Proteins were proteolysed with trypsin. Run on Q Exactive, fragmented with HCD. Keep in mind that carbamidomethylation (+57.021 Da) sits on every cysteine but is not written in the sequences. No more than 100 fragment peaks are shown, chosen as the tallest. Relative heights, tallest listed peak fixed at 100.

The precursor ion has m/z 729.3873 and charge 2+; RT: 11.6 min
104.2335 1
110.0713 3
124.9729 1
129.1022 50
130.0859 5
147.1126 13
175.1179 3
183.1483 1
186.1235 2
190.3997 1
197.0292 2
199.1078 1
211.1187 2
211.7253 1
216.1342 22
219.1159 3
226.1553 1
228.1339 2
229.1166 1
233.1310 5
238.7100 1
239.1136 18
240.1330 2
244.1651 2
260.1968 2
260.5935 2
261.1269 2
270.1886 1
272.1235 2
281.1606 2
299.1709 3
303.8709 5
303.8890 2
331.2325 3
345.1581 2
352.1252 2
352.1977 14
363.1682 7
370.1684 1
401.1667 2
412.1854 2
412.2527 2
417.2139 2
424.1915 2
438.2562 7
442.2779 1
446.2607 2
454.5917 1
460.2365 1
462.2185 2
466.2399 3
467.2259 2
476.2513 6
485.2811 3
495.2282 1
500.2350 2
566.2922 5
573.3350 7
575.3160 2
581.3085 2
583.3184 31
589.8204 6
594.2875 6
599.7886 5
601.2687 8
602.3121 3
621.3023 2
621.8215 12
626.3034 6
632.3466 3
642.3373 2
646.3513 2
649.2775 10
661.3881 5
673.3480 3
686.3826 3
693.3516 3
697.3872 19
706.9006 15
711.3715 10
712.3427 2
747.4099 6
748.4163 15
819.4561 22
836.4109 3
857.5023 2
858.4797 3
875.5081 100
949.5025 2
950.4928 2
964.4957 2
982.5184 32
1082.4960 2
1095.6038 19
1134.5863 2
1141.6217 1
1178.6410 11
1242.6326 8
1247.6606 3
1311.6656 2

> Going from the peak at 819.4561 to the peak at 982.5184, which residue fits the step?
The residue mass of tyrosine (Y) is 163.0633, which matches the gap of 163.0623.

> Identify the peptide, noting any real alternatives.
SKM(ox)IYASSKDAIK 0.99

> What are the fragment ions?
129.1022 is y1-H2O, 982.5184 is y9, 819.4561 is y8, 216.1342 is b2, 697.3872 is precursor-CH4SO 2+, 1095.6038 is y10, 748.4163 is y7, 147.1126 is y1, 621.8215 is y11 2+, 1178.6410 is y11-CH4SO, 1242.6326 is y11, 363.1682 is b3, 476.2513 is b4, 589.8204 is y11-CH4SO 2+, 130.0859 is y1-NH3, 661.3881 is y6, 599.7886 is b11 2+, 1247.6606 is b12-CH4SO, 331.2325 is y3, 299.1709 is b3-CH4SO, 575.3160 is b5-CH4SO, 412.2527 is b4-CH4SO, 345.1581 is b3-H2O, 1311.6656 is b12, 260.1968 is y2, 646.3513 is b6-CH4SO, 446.2607 is y4, 424.1915 is internal-M(ox)IY, 964.4957 is y9-H2O, 621.3023 is b5-H2O, 199.1078 is b2-NH3, 495.2282 is internal-M(ox)IYA

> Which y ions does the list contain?
y1, y2, y3, y4, y6, y7, y8, y9, y10 and y11.